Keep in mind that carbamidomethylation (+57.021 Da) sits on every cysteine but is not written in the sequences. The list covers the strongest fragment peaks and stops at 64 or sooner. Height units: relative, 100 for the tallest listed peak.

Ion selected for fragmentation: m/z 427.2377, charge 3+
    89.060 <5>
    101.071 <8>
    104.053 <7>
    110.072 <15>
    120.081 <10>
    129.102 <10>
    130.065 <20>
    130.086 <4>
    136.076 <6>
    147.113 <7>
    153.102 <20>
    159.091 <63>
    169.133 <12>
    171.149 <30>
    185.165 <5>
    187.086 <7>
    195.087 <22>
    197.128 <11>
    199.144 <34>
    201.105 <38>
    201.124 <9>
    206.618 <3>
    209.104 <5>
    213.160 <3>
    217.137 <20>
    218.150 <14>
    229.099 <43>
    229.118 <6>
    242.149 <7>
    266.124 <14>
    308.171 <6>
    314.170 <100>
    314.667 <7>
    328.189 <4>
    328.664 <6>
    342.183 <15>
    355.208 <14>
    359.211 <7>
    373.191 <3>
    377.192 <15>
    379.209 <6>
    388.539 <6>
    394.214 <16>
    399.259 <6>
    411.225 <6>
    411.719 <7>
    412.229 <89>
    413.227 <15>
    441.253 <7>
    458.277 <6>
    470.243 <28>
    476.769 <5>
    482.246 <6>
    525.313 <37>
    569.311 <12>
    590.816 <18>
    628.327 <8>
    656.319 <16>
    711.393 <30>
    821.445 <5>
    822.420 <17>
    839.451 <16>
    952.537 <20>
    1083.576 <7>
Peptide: VPMIQWLGHAK [near certain, 99%]
Mods: none
Explained intensity: 65%
Bond coverage: 10 of 10
Protein: J domain-containing protein (NEZAVI_LOCUS12005, A0A9P0HIW6)
Protein positions: 296-306
Taxon: Nezara viridula
Measured neutral mass: 1278.691 Da
Residues the ladder does not order: none
Peak annotations: imm Q = 101.071 | imm M = 104.053 | imm H = 110.072 | y1-H2O = 129.102 | y1-NH3 = 130.086 | y1 = 147.113 | imm W = 159.091 | a2 = 169.133 | internal GH = 195.087 | b2 = 197.128 | internal PM-CO = 201.105 | y2-NH3 = 201.124 | y4++ = 206.618 | internal HA = 209.104 | y2 = 218.150 | internal PM = 229.099 | internal IQ = 242.149 | internal GHA = 266.124 | internal LGH = 308.171 | internal PMI = 342.183 | y3 = 355.208 | internal MIQ = 373.191 | internal LGHA = 379.209 | y10+++ = 394.214 | y7-NH3++ = 411.719 | y4 = 412.229 | b4 = 441.253 | internal PMIQ = 470.243 | y8++ = 476.769 | y5 = 525.313 | b5 = 569.311 | y10++ = 590.816 | internal PMIQW = 656.319 | y6 = 711.393 | y7-NH3 = 822.420 | y7 = 839.451 | y8 = 952.537 | y9 = 1083.576

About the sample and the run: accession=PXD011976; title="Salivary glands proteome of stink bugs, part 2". The sample was taken from Nezara viridula. The sample: material: salivary glands; sex and stage: mature female; extract: soluble protein extract, trypsin digest. The digesting enzyme was trypsin. Instrument of acquisition: Q Exactive Plus.